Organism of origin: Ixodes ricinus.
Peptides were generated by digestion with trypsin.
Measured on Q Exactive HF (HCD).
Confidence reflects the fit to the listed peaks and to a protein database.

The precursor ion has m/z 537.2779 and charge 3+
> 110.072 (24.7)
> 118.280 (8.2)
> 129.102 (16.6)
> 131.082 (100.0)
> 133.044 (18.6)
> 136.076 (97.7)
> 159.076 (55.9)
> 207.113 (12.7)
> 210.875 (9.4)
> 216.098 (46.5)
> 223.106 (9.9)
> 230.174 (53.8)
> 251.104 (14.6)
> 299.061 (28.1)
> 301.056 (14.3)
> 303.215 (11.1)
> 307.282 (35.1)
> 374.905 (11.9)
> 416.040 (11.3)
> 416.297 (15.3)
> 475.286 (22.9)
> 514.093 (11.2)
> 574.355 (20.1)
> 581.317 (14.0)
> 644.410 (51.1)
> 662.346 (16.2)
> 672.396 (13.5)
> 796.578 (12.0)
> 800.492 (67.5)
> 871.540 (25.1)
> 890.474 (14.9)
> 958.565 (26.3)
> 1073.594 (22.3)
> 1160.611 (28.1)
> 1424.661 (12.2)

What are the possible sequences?
SAGAYSDSAGVEVIRK [99%]

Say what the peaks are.
129.102 y1-H2O
131.082 a2
136.076 imm(Y)
159.076 b2
216.098 b3
223.106 int YS-CO
251.104 int YS
303.215 y2
416.297 y3
644.410 y5
662.346 y12++
800.492 y7
871.540 y8
958.565 y9
1073.594 y10
1160.611 y11

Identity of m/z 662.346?
m/z 662.346 represents y12++, namely the last 12 residues (YSDSAGVEVIRK), charge 2+.